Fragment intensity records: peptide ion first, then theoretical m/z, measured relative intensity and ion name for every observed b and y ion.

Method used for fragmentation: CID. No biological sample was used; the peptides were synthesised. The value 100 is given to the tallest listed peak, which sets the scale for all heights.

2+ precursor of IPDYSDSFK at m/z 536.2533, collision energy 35
- mz 211.144 intens 2 = b2
- mz 248.624 intens 1 = y4^2
- mz 292.140 intens 1 = y5^2
- mz 294.181 intens 1 = y2
- mz 326.171 intens 1 = b3
- mz 381.213 intens 4 = y3
- mz 431.185 intens 1 = y7^2
- mz 479.711 intens 100 = y8^2
- mz 489.234 intens 1 = b4
- mz 496.240 intens 1 = y4
- mz 576.266 intens 1 = b5
- mz 583.272 intens 3 = y5
- mz 691.293 intens 3 = b6
- mz 746.336 intens 4 = y6
- mz 778.325 intens 1 = b7
- mz 861.362 intens 12 = y7
- mz 925.394 intens 1 = b8
- mz 958.415 intens 15 = y8

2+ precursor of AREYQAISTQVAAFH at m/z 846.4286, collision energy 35
- mz 303.145 intens 19 = y2
- mz 357.188 intens 2 = b3
- mz 374.182 intens 11 = y3
- mz 387.201 intens 1 = y7^2
- mz 416.719 intens 3 = b7^2
- mz 445.219 intens 15 = y4
- mz 460.235 intens 1 = b8^2
- mz 487.259 intens 2 = y9^2
- mz 510.759 intens 1 = b9^2
- mz 520.251 intens 3 = b4
- mz 544.288 intens 8 = y5
- mz 574.788 intens 2 = b10^2
- mz 624.323 intens 7 = b11^2
- mz 648.310 intens 9 = b5
- mz 659.841 intens 7 = b12^2
- mz 668.338 intens 1 = y12^2
- mz 672.346 intens 4 = y6
- mz 695.360 intens 7 = b13^2
- mz 719.347 intens 14 = b6
- mz 768.894 intens 3 = b14^2
- mz 773.394 intens 8 = y7
- mz 810.910 intens 1 = y14^2
- mz 832.431 intens 49 = b7
- mz 860.426 intens 25 = y8
- mz 919.463 intens 9 = b8
- mz 973.510 intens 6 = y9
- mz 1020.511 intens 10 = b9
- mz 1044.547 intens 8 = y10
- mz 1148.569 intens 21 = b10
- mz 1172.606 intens 1 = y11
- mz 1247.638 intens 34 = b11
- mz 1318.675 intens 34 = b12
- mz 1335.669 intens 3 = y12
- mz 1389.712 intens 70 = b13
- mz 1464.712 intens 3 = y13
- mz 1536.781 intens 100 = b14

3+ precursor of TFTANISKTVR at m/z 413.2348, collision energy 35
- mz 175.119 intens 1 = y1
- mz 188.121 intens 1 = y3^2
- mz 249.123 intens 11 = b2
- mz 252.169 intens 1 = y4^2
- mz 274.187 intens 1 = y2
- mz 295.685 intens 1 = y5^2
- mz 350.171 intens 1 = b3
- mz 352.227 intens 1 = y6^2
- mz 375.235 intens 1 = y3
- mz 432.235 intens 1 = b8^2
- mz 444.767 intens 5 = y8^2
- mz 482.759 intens 1 = b9^2
- mz 495.291 intens 100 = y9^2
- mz 503.330 intens 1 = y4
- mz 532.293 intens 1 = b10^2
- mz 535.251 intens 1 = b5
- mz 568.825 intens 4 = y10^2
- mz 590.362 intens 1 = y5
- mz 648.335 intens 1 = b6
- mz 703.446 intens 1 = y6
- mz 735.367 intens 1 = b7
- mz 817.489 intens 1 = y7
- mz 888.526 intens 1 = y8

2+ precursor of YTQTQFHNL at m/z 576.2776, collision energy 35
- mz 246.145 intens 6 = y2
- mz 265.118 intens 25 = b2
- mz 380.193 intens 1 = y6^2
- mz 383.204 intens 27 = y3
- mz 393.177 intens 12 = b3
- mz 444.222 intens 45 = y7^2
- mz 453.709 intens 7 = b7^2
- mz 494.225 intens 24 = b4
- mz 494.746 intens 30 = y8^2
- mz 510.730 intens 60 = b8^2
- mz 530.272 intens 100 = y4
- mz 622.283 intens 36 = b5
- mz 658.331 intens 31 = y5
- mz 759.378 intens 82 = y6
- mz 769.352 intens 13 = b6
- mz 887.437 intens 60 = y7
- mz 906.410 intens 12 = b7
- mz 988.485 intens 10 = y8
- mz 1020.453 intens 2 = b8

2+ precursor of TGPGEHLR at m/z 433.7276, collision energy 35
- mz 159.076 intens 3 = b2
- mz 175.119 intens 12 = y1
- mz 256.129 intens 1 = b3
- mz 288.203 intens 4 = y2
- mz 290.130 intens 1 = b6^2
- mz 306.167 intens 1 = y5^2
- mz 313.151 intens 4 = b4
- mz 354.693 intens 100 = y6^2
- mz 383.204 intens 23 = y7^2
- mz 425.262 intens 59 = y3
- mz 554.305 intens 5 = y4
- mz 579.252 intens 2 = b6
- mz 611.326 intens 5 = y5
- mz 692.336 intens 5 = b7
- mz 708.379 intens 5 = y6
- mz 765.400 intens 1 = y7

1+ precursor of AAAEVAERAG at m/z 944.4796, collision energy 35
- mz 303.178 intens 20 = y3
- mz 343.161 intens 7 = b4
- mz 432.220 intens 3 = y4
- mz 442.230 intens 13 = b5
- mz 503.257 intens 6 = y5
- mz 513.267 intens 11 = b6
- mz 602.326 intens 99 = y6
- mz 642.309 intens 11 = b7
- mz 731.368 intens 5 = y7
- mz 798.410 intens 100 = b8
- mz 802.405 intens 10 = y8
- mz 869.448 intens 30 = b9
- mz 873.442 intens 5 = y9